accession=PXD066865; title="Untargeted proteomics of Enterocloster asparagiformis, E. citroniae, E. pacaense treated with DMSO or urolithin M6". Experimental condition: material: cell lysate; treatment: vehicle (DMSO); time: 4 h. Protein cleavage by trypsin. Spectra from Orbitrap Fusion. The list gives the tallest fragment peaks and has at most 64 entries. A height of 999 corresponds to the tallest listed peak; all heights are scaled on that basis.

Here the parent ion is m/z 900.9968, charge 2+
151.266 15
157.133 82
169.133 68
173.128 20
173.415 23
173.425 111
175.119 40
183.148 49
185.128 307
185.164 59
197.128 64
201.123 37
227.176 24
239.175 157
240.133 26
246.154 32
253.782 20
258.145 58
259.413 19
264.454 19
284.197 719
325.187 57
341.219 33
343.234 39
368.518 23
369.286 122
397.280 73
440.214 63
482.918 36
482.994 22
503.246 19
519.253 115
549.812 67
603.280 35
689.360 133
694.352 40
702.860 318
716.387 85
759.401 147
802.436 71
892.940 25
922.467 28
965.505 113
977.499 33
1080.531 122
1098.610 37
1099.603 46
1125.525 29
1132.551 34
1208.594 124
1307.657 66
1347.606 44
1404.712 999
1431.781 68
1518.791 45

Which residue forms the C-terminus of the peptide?
R, that is, arginine.

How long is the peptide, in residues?
A total of 17 residues.

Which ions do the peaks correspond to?
175.119 is y1 +R; 246.154 is y2 +A; 519.253 is y5 +GSE; 689.360 is y7 +GL; 802.436 is y8 +L; 965.505 is y9 +Y; 1080.531 is y10 +D; 1208.594 is y11 +Q; 1307.657 is y12 +V; 1404.712 is y13 +P; 702.860 is y13²⁺; 759.401 is y14²⁺ +I; 185.128 is b2 +LA; 284.197 is b3 +V; 397.280 is b4 +I; 694.352 is y13-NH3²⁺; 157.133 is a2; 369.286 is a4; 169.133 is int(PV-CO); 197.128 is int(PV); 240.133 is int(LGS-H2O); 258.145 is int(LGS); 325.187 is int(PVQ); 341.219 is int(LGLG); 440.214 is int(PVQD); 603.280 is int(PVQDY)

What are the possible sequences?
1) LAVIPVQDYLGLGSEAR | 99%